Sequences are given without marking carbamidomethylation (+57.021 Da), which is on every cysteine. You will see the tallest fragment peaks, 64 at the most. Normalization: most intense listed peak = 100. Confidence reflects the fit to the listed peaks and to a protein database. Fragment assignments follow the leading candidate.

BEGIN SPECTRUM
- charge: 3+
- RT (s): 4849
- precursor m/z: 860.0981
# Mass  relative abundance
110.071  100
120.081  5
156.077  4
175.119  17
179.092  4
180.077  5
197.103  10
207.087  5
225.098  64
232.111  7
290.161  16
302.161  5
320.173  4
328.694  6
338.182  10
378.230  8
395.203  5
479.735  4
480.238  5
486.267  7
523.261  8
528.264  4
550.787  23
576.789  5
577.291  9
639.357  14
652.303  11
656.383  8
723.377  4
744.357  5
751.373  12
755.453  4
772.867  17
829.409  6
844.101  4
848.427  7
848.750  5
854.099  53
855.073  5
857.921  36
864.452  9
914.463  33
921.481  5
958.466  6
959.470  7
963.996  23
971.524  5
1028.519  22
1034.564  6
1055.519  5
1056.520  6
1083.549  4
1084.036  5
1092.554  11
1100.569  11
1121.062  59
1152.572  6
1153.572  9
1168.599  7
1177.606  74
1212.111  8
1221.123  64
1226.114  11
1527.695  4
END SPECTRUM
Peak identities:
y1 +R 175.119
y5 656.383
y5²⁺ 328.694
y6 +V 755.453
y6²⁺ 378.230
y8 +SE 971.524
y8²⁺ 486.267
y9 +E 1100.569
y9²⁺ 550.787
y13²⁺ 744.357
y14²⁺ +G 772.867
y15²⁺ +I 829.409
y16²⁺ +G 857.921
y17²⁺ +I 914.463
y18²⁺ +V 963.996
y19²⁺ +E 1028.519
y20²⁺ +Q 1092.554
y21²⁺ +G 1121.062
y22²⁺ +L 1177.606
y23²⁺ +S 1221.123
b2 +HS 225.098
b3 +L 338.182
b4 +G 395.203
b5 +Q 523.261
b6 +E 652.303
b7 +V 751.373
b8 +I 864.452
b9 +G 921.481
b10 +I 1034.564
y5-NH3 639.357
y9-NH3 1083.549
y14-NH3 1527.695
y20-NH3²⁺ 1084.036
y22-H2O²⁺ 1168.599
y23-H2O²⁺ 1212.111
b2-H2O 207.087
b3-H2O 320.173
a2 197.103
a7 723.377
precursor-H2O³⁺ 854.099
imm. H 110.071
Best match: HSLGQEVIGIGGSQDESEVPVRER 99%
Mods: none
Formula: C107H176N34O40
Monoisotopic mass: 2577.2783 Da
Share of listed intensity explained: 84%
Cleavages seen: 16 of 23
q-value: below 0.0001
Observed mass: 2577.272 Da
Order not shown by the fragments: G12-D15, S17-E18, P20-E23

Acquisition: Organism(s): Mus musculus. The proteins were cleaved with trypsin. Fragmentation by HCD; spectra measured on Orbitrap Exploris 480.